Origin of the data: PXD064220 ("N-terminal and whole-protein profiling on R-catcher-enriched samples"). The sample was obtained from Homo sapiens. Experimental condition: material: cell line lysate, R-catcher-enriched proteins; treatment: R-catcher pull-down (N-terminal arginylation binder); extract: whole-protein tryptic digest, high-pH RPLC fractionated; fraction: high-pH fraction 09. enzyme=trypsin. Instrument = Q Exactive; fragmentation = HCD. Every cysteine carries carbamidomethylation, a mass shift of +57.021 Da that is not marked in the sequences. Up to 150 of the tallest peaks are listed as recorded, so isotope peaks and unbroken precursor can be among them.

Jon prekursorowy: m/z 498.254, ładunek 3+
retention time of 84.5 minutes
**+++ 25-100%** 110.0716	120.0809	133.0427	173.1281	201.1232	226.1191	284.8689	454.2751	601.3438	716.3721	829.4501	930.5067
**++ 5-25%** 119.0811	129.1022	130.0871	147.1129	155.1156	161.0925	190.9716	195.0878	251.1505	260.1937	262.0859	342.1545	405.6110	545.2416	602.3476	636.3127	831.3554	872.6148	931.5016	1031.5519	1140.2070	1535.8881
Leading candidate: LSTCTTLDFGHIK
Confidence: 99%
PTMs: only the fixed ones; Calculated mass: 1491.7392 Da; Cleavages seen: 9 of 12; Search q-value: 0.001; Protein's organism: Homo sapiens; Neutral mass: 1491.740 Da; Order not fixed by the main ion series: L1-S2, T3-C4, G10-H11
Explained peaks: y(1) at 147.1129, y(2) at 260.1937, y(4) at 454.2751, y(5) at 601.3438, y(6) at 716.3721, y(7) at 829.4501, y(8) at 930.5067, y(9) at 1031.5519, b(2) at 201.1232, y(1)-H2O at 129.1022, y(1)-NH3 at 130.0871, b(5)-H2O at 545.2416, a(2) at 173.1281, int(GH) at 195.0878, int(HI) at 251.1505, int(TC) at 262.0859, int(FGH) at 342.1545, H immonium at 110.0716, F immonium at 120.0809, C(cam) immonium at 133.0427, y(5) 13C at 602.3476, y(8) 13C at 931.5016